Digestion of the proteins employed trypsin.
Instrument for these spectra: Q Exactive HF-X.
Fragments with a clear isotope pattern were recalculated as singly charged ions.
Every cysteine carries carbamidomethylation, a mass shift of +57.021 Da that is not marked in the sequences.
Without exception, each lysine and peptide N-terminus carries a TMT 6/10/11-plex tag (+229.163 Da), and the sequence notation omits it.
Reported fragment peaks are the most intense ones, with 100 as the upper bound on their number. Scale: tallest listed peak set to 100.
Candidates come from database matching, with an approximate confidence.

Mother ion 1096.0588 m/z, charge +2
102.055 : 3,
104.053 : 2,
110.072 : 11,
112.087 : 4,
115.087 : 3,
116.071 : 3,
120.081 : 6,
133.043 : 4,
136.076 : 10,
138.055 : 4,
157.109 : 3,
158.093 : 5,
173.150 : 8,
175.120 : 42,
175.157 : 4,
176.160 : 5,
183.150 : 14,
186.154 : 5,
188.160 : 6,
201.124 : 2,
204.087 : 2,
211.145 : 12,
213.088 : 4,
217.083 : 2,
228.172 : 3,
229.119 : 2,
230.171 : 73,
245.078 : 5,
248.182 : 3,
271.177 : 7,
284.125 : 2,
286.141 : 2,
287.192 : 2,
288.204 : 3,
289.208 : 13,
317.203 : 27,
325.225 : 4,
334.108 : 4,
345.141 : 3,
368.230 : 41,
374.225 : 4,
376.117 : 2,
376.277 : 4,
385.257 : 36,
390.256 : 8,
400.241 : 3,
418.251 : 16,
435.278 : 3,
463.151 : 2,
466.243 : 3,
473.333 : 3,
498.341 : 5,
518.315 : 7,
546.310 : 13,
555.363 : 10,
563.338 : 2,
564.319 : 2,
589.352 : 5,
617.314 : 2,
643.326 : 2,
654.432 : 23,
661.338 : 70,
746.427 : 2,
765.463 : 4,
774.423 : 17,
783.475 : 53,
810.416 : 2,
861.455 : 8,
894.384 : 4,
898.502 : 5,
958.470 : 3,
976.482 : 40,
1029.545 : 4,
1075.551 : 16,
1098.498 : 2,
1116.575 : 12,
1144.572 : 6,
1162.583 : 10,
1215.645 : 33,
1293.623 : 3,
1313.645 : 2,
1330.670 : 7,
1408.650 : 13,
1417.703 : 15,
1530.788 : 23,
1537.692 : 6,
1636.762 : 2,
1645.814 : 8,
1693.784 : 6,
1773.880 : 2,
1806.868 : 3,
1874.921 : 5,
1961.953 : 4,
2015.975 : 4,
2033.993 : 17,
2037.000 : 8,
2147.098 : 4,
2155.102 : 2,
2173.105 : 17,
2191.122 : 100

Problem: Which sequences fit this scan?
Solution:
1. STQDLSDVSMDEVGIPLR	near certain, 99%

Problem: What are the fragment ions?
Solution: 102.055 (immonium E) | 104.053 (immonium M) | 112.087 (immonium R-NH3) | 157.109 (y1-H2O) | 158.093 (y1-NH3) | 175.120 (y1) | 183.150 (int. IP-CO) | 201.124 (int. LS) | 211.145 (int. IP) | 217.083 (int. DE-CO) | 229.119 (int. DL) | 230.171 (cleaved tag) | 245.078 (int. DE) | 271.177 (y2-NH3) | 286.141 (int. EVG) | 288.204 (y2) | 289.208 (a1) | 317.203 (b1) | 334.108 (int. SMD) | 345.141 (int. TQD) | 368.230 (y3-NH3) | 376.117 (int. MDE) | 385.257 (y3) | 390.256 (a2) | 400.241 (b2-H2O) | 418.251 (b2) | 463.151 (int. SMDE) | 498.341 (y4) | 518.315 (a3) | 546.310 (b3) | 555.363 (y5) | 643.326 (b4-H2O) | 654.432 (y6) | 661.338 (b4) | 746.427 (a5) | 765.463 (y7-H2O) | 774.423 (b5) | 783.475 (y7) | 861.455 (b6) | 898.502 (y8) | 958.470 (b7-H2O) | 976.482 (b7) | 1029.545 (y9) | 1075.551 (b8) | 1116.575 (y10) | 1144.572 (b9-H2O) | 1162.583 (b9) | 1215.645 (y11) | 1293.623 (b10) | 1313.645 (y12-NH3) | 1330.670 (y12) | 1408.650 (b11) | 1417.703 (y13) | 1530.788 (y14) | 1537.692 (b12) | 1636.762 (b13) | 1645.814 (y15) | 1693.784 (b14) | 1773.880 (y16) | 1806.868 (b15) | 1874.921 (y17) | 2191.122 (parent)